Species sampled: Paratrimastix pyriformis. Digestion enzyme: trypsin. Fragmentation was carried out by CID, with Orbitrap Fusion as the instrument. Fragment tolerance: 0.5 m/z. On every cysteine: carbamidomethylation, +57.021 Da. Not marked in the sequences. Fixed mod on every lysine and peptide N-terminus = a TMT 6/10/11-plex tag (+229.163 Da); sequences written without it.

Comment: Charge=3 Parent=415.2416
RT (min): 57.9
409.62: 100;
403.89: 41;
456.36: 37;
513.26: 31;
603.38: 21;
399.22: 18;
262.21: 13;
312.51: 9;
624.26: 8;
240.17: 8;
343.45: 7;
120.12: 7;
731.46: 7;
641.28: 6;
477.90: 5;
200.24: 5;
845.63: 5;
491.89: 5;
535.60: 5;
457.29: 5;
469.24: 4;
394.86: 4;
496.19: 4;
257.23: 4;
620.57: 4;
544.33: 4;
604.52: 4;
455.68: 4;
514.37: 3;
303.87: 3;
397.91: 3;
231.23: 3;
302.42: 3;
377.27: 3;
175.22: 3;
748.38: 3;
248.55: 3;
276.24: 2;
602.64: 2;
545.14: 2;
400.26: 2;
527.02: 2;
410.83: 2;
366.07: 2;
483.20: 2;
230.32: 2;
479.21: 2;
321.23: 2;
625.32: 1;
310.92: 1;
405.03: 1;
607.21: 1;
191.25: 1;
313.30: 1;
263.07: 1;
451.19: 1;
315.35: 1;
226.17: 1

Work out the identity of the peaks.
409.62 [parent-18^3], 456.36 [b2], 513.26 [y4], 603.38 [b3], 399.22 [y3], 262.21 [y2], 312.51 [y5-18^2 or y5-17^2], 624.26 [y5-17], 120.12 [imm. F], 731.46 [b4], 641.28 [y5], 200.24 [y3^2], 845.63 [b5], 491.89 [b6^2], 457.29 [b2 isotope], 394.86 [y6^2], 257.23 [y4^2], 604.52 [b3 isotope], 514.37 [y4 isotope], 175.22 [y1], 400.26 [y3 isotope], 625.32 [y5-17 isotope]

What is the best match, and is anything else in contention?
ILFQNHSR
Estimated confidence: 0.99

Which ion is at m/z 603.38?
m/z 603.38 is due to b3, that is, the first 3 residues (ILF), charge 1+.

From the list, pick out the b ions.
b2, b3, b4, b5 and b6.

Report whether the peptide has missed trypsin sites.
Zero.

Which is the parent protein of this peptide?
Pyrophosphate:fructose 6-phosphate phosphotransferase (PAPYR_7759, A0ABQ8UHM6), residues 110 to 117.